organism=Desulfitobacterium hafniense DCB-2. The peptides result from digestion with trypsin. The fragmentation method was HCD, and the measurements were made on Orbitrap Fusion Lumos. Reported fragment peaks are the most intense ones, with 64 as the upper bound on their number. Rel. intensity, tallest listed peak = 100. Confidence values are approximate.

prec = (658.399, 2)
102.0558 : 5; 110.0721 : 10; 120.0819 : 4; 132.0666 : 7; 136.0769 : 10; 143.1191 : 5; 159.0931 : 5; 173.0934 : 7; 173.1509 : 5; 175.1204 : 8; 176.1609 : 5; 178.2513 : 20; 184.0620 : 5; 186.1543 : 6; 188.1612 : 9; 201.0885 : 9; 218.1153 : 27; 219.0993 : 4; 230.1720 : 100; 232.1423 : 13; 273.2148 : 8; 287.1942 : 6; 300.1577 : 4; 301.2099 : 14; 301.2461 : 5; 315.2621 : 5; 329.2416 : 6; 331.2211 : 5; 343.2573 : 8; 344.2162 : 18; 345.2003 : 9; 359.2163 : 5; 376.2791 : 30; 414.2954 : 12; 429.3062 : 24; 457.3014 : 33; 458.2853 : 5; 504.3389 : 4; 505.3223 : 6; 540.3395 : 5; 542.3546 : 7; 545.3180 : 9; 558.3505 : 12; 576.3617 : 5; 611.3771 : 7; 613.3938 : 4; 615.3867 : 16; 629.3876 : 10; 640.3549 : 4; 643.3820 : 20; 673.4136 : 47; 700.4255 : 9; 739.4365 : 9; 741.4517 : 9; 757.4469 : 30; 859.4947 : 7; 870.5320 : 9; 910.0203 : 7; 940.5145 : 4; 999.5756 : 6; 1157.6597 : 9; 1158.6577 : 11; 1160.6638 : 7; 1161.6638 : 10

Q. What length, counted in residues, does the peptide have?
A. It has 8 residues.

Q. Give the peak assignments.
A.
m/z 376.2791: y1
m/z 505.3223: y2
m/z 576.3617: y3
m/z 673.4136: y4
m/z 859.4947: y5
m/z 287.1942: b1
m/z 344.2162: b2
m/z 457.3014: b3
m/z 643.3820: b4
m/z 940.5145: b7
m/z 558.3505: y3-H2O
m/z 429.3062: a3
m/z 615.3867: a4
m/z 102.0558: imm(E)
m/z 159.0931: imm(W)
m/z 230.1720: whole tag

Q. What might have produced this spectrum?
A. [TMT6plex]-GGLWPAEK[TMT6plex]
Confidence in the match: near certain
Could also be: n/a

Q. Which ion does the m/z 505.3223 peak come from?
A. The signal at m/z 505.3223 corresponds to y2, namely the last 2 residues (EK), charge 1+.

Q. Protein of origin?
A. Beta-galactosidase/beta-glucuronidase-like protein (Dhaf_4077, B8FT70), residues 475 to 482.

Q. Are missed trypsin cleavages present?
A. It has none.

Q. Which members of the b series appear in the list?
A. b1, b2, b3, b4 and b7.